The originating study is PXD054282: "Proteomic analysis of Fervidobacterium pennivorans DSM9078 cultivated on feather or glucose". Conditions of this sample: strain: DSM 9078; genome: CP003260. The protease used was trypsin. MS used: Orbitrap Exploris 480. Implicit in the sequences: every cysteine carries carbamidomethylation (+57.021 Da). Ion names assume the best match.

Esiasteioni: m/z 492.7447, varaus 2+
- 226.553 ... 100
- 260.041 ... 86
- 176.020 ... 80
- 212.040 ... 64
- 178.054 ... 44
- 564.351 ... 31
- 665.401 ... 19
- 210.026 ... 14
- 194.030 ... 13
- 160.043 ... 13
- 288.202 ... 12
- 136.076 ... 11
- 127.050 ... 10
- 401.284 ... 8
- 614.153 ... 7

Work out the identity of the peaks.
y(2) at 288.202; y(3) at 401.284; y(4) at 564.351; y(5) at 665.401; immonium Y at 136.076

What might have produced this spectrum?
GDM[Oxidation]TYILR
Reliability: 0.99

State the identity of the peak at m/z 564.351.
mz=564.351; ion=y(4); description=the last 4 residues (YILR), charge 1+